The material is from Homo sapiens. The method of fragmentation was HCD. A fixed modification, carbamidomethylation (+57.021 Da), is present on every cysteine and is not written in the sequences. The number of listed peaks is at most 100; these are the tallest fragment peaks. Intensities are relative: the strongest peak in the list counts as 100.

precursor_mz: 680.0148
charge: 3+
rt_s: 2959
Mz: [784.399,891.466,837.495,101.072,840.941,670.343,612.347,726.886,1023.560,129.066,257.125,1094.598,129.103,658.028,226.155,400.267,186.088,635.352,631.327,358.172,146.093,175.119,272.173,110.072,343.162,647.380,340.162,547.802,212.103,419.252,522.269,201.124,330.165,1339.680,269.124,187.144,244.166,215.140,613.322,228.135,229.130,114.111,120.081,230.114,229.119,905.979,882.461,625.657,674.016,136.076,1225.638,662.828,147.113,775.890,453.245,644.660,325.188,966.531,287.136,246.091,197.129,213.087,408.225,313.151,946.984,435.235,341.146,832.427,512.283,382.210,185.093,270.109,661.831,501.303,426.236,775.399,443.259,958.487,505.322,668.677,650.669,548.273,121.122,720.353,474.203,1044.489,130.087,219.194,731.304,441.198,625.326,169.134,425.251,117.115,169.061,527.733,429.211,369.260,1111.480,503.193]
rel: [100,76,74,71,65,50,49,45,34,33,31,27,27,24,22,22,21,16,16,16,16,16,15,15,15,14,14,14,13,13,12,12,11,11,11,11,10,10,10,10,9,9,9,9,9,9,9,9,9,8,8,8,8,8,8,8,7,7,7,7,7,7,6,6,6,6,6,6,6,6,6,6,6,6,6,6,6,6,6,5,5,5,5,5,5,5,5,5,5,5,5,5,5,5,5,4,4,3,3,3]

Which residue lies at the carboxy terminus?
Lysine (K)

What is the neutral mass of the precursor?
Using (m/z − 1.00728) × 3, the mass is 2037.023 Da.

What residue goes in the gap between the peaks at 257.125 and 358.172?
Gap: 101.047 | Match: threonine (T) | Residue mass: 101.048

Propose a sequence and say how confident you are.
1. AGQTLDINMAGEPKPDRPK (very high)

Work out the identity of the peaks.
y14²⁺ (784.399), y16²⁺ (891.466), y7 (837.495), a2 (101.072), y15²⁺ (840.941), y12²⁺ (670.343), y5 (612.347), y13²⁺ (726.886), y9 (1023.560), b2 (129.066), b3 (257.125), y10 (1094.598), y1-H2O (129.103), y2-H2O (226.155), y3 (400.267), int(GQ) (186.088), b4 (358.172), int(DIN) (343.162), b4-H2O (340.162), y10²⁺ (547.802), int(QT-H2O) (212.103), y7²⁺ (419.252), int(LD-CO) (201.124), int(TLD) (330.165), y12 (1339.680), int(GQT-H2O) (269.124), int(TL-CO) (187.144), y2 (244.166), int(TL) (215.140), y11²⁺ (613.322), int(IN) (228.135), a3 (229.130), int(QT) (230.114), int(LD) (229.119), y16-H2O²⁺ (882.461), precursor-H2O³⁺ (674.016), y11 (1225.638), y1 (147.113), y14-NH3²⁺ (775.890), b5-H2O (453.245), y8 (966.531), int(GQT) (287.136), int(NM) (246.091), int(TL-H2O) (197.129), int(PD) (213.087), y17-NH3²⁺ (946.984), b4-NH3 (341.146), y15-NH3²⁺ (832.427), y9²⁺ (512.283), int(PD-CO) (185.093), y12-NH3²⁺ (661.831), y14-H2O²⁺ (775.399), int(DINM) (474.203), y1-NH3 (130.087)

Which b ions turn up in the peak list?
b2, b3 and b4.

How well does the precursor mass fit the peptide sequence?
m/z (calc) = 680.0177; error = -4.3 ppm.